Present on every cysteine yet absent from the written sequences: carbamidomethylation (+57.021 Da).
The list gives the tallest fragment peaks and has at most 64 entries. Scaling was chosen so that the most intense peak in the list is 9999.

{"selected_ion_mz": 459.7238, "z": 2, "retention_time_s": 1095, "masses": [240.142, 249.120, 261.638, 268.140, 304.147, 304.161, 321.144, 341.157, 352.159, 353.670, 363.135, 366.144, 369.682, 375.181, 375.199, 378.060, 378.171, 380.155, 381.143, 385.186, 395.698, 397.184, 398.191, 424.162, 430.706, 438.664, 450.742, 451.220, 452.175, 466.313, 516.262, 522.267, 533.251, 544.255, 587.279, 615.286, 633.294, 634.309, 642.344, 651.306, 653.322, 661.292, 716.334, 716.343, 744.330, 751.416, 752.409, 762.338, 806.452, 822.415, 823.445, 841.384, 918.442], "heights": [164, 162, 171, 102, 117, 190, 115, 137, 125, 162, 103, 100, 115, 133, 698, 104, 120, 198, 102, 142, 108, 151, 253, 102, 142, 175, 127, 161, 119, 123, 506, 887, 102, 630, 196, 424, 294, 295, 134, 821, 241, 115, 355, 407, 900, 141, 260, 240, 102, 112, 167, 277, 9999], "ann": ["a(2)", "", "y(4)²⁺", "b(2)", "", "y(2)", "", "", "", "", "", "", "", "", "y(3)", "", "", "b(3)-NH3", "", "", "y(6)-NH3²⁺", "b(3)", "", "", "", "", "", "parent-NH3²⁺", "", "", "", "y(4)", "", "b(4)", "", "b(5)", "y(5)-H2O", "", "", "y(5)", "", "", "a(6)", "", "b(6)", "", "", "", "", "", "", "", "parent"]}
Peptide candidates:
* (pyro)-QREFAER - 99%
Molecular formula: C39H59N13O13; Theoretical neutral mass: 917.4355 Da; Mass error: -2.7 ppm; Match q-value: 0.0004; From protein: Transcription termination/antitermination protein NusA (nusA, A0A0H3C3M7); Residues: 358-364; Protein's organism: Caulobacter vibrioides

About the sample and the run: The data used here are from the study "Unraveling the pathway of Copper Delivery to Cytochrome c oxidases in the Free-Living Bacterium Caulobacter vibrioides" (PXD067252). The sample was taken from Caulobacter vibrioides NA1000. Sample details: strain: NA1000; material: whole cells. The proteins were cleaved with trypsin. Measurements were performed with timsTOF Pro as the instrument.